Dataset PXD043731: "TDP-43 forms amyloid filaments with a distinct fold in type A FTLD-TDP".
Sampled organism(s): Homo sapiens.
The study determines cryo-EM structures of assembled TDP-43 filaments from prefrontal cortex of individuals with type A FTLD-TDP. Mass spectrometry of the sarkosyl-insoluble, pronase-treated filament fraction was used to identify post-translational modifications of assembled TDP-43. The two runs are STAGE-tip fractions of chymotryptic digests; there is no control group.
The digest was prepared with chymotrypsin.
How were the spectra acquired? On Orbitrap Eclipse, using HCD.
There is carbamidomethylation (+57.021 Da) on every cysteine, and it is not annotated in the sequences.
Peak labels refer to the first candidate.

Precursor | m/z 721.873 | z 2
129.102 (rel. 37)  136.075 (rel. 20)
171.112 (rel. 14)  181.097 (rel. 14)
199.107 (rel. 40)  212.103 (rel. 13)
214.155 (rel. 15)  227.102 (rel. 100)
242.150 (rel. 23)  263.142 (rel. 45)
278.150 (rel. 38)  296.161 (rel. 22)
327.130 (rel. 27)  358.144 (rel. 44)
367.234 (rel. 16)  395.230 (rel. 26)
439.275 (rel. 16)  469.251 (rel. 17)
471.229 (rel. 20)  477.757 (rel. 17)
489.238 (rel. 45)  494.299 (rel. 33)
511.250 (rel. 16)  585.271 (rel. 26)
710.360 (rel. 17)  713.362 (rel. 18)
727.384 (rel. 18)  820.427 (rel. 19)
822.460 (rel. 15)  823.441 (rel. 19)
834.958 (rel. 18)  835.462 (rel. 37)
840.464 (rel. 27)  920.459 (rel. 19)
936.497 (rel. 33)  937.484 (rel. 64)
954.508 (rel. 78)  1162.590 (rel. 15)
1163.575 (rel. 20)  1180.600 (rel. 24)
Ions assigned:
199.11	internal-PE-CO
212.10	internal-NP
214.16	a2
227.10	internal-PE
242.15	b2
263.14	y2
358.14	internal-PME
471.23	y4-H2O
477.76	b8++
489.24	y4
585.27	y5-H2O
710.36	b6-NH3
713.36	p-NH3++
727.38	b6
822.46	b7-H2O
823.44	b7-NH3
840.46	b7
936.50	b8-H2O
937.48	b8-NH3
954.51	b8
1162.59	b10-H2O
1163.58	b10-NH3
1180.60	b10
Peptide call: QLKPMEINPEML [90%]
PTMs: none | Molecular formula: C63H107N15O19S2 | Theoretical neutral mass: 1441.7309 Da | Cleavages seen: 5 of 11 | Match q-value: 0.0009 | Source protein: Ubiquitin carboxyl-terminal hydrolase isozyme L1 (UCHL1, P09936) | Residues: 2-13 | Taxon: Homo sapiens | Order taken from the database: Q1-L2, K3-E6, P9-E10, M11-L12